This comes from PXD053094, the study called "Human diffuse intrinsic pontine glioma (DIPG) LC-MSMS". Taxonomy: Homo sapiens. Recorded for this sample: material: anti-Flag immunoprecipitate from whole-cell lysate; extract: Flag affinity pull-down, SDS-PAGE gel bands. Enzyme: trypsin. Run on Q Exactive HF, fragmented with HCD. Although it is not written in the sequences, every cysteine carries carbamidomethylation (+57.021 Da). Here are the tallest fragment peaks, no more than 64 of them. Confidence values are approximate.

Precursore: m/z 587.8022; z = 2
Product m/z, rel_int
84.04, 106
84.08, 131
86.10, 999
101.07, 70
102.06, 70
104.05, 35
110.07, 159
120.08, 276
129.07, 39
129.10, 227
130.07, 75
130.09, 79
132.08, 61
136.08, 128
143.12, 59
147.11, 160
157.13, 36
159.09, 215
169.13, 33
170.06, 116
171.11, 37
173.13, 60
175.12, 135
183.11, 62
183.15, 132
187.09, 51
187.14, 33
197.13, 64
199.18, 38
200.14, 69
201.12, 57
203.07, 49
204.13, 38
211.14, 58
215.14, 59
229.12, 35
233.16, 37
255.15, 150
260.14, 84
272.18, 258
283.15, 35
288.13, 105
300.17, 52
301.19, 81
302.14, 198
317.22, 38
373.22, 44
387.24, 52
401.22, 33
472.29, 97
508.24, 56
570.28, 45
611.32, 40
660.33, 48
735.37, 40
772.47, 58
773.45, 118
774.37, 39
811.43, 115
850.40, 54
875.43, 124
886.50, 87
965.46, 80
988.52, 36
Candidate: WLTYFM[+15.9949]AVK - 99%
Modified residues: oxidation on M6
Formula: C58H83N11O13S
Calculated monoisotopic mass: 1173.5893 Da
Share of listed intensity explained: 52%
Organism: Homo sapiens
Observed mass: 1173.590 Da
Ions assigned: 84.08 = imm K-NH3 | 86.10 = imm L/I | 104.05 = imm M | 120.08 = imm F | 129.10 = y1-H2O | 130.09 = y1-NH3 | 136.08 = imm Y | 143.12 = internal AV-CO | 147.11 = y1 | 159.09 = imm W | 171.11 = internal AV | 187.14 = internal LT-CO | 197.13 = internal LT-H2O | 215.14 = internal LT | 272.18 = a2 | 300.17 = b2 | 317.22 = y3 | 373.22 = a3 | 401.22 = b3 | 611.32 = y5 | 811.43 = y7-CH4SO | 875.43 = y7 | 988.52 = y8